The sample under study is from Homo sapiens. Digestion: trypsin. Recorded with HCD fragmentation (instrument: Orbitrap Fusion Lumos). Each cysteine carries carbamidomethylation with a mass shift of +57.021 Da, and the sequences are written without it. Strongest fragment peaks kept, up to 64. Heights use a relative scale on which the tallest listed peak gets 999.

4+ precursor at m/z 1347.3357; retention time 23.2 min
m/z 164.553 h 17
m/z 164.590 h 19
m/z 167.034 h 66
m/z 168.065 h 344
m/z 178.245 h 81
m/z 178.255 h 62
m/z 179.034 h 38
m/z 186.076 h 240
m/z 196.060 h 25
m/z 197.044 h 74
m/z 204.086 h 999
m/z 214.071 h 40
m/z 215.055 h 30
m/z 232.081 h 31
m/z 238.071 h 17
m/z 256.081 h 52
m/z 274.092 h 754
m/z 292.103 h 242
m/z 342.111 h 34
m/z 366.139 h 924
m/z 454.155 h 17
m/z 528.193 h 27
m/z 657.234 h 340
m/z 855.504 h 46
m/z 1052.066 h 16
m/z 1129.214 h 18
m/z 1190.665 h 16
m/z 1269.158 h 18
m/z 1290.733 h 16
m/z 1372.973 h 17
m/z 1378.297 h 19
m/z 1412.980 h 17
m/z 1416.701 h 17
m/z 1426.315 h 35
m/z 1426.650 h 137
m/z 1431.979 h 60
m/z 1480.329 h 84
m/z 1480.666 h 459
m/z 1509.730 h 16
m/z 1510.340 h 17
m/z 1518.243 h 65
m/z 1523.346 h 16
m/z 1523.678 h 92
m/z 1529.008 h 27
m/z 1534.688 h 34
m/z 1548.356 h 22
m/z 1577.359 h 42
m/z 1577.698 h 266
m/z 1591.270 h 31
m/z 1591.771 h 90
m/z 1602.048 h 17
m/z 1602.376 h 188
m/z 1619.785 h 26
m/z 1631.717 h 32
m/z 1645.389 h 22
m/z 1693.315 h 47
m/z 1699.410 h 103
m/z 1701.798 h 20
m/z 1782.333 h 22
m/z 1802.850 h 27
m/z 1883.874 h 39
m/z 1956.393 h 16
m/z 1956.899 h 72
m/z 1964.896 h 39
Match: not identified